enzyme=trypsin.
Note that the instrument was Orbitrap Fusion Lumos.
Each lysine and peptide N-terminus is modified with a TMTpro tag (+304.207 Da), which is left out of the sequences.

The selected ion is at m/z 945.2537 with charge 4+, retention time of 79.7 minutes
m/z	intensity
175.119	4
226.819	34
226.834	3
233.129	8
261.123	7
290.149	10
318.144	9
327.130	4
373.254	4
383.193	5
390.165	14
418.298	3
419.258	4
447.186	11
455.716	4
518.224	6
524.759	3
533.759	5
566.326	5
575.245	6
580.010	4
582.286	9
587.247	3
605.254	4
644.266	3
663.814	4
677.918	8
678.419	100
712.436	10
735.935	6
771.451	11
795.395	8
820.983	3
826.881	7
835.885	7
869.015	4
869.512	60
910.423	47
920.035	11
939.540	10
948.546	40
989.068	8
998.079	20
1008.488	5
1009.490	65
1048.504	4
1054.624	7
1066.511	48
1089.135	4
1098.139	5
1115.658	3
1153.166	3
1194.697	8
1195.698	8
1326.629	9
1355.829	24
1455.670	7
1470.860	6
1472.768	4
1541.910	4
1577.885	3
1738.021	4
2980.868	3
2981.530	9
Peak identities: {"y1 +R": 175.119, "y3 +VV": 373.254, "y6 +PLE": 712.436, "y9 +PNK": 1355.829, "y9++": 678.419, "y10 +D": 1470.860, "y10++": 735.935, "y11++ +A": 771.451, "y12++ +V": 820.983, "y13 +P": 1738.021, "y13++": 869.512, "y13+++": 580.010, "y14++ +T": 920.035, "y15++ +G": 948.546, "y16++ +V": 998.079, "y17++ +L": 1054.624, "y18++ +S": 1098.139, "b1 +N": 419.258, "b2 +F": 566.326, "b4 +ND": 795.395, "b5 +D": 910.423, "b6 +V": 1009.490, "b7 +G": 1066.511, "b9 +PY": 1326.629, "b10 +E": 1455.670, "y15-H2O++": 939.540, "y16-H2O++": 989.068, "y18-H2O++": 1089.135, "y19-H2O++": 1153.166, "b7-H2O": 1048.504, "internal PY-CO": 233.129, "internal PY": 261.123, "internal GPY": 318.144, "internal DPN": 327.130, "internal PVAD": 383.193, "internal PYE": 390.165, "internal GPYE": 447.186, "internal PYEQ": 518.224, "internal PYEQS": 605.254}
Proposed sequence: NFNDDVGPYEQSLVGTPVADPNKPLEVVR, 0.99
Modified residues: only the fixed ones
Chemical formula: C156[13C]14H267N39[15N]4O53
Theoretical neutral mass: 3776.9870 Da
Explained intensity: 79%
Bond coverage: 21 of 28
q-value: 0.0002
Observed mass: 3776.986 Da
Residues whose order the peaks leave open: N3-D4, P8-Y9, P21-K23, P24-E26